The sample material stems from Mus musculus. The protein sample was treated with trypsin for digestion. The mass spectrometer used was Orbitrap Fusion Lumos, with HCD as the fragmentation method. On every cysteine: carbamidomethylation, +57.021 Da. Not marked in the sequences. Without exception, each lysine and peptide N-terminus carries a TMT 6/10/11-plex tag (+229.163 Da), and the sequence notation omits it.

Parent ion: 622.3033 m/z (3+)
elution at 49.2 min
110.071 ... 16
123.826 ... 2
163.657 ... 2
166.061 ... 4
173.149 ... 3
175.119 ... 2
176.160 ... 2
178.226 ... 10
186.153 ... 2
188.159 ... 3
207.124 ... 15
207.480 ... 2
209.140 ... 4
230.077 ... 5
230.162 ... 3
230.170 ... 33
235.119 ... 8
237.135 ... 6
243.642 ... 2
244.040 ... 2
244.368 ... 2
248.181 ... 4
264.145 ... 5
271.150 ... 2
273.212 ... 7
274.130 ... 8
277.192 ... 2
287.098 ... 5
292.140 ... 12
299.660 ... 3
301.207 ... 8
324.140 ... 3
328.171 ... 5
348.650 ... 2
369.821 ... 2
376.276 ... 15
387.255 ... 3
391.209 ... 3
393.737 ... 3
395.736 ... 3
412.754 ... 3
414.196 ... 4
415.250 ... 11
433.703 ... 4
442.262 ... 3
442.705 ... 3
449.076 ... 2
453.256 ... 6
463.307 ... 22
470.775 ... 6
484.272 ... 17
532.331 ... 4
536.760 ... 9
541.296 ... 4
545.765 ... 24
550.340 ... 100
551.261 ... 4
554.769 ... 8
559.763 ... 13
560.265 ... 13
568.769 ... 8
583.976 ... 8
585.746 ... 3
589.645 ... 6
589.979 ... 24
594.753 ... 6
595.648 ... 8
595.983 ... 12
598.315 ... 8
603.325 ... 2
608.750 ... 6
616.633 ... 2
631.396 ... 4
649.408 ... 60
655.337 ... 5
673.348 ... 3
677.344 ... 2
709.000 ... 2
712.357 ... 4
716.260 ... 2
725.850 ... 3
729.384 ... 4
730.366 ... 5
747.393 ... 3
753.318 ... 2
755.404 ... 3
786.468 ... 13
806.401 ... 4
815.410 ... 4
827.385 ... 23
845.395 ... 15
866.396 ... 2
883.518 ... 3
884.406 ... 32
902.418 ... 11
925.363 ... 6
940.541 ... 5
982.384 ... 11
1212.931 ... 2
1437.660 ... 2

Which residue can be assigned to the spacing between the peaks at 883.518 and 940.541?
Spacing 57.023 -> glycine (G), residue mass 57.021.

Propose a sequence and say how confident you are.
- ANS[+79.9663]GGGGDGPHVSSK [confident, 99%]

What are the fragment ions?
110.071	imm(H)
207.124	int. PH-CO
209.140	int. HV-CO
230.077	int. GGD
230.170	cleaved tag
235.119	int. PH
237.135	int. HV
273.212	a1
287.098	int. GGGD
292.140	int. GPH
301.207	b1
376.276	y1
387.255	a2
391.209	int. GPHV
393.737	y5++
415.250	b2
442.262	y6++
463.307	y2
470.775	y7++
484.272	b3-H3PO4
532.331	y3-H2O
541.296	b4-H3PO4
550.340	y3
559.763	b11-H3PO4++
560.265	b11-H3PO4++ iso1
589.645	precursor-H3PO4+++
598.315	b5-H3PO4
608.750	b11++
616.633	precursor-NH3+++
631.396	y4-H2O
649.408	y4
655.337	b6-H3PO4
712.357	b7-H3PO4
753.318	b6
786.468	y5
827.385	b8-H3PO4
883.518	y6
884.406	b9-H3PO4
925.363	b8
940.541	y7
982.384	b9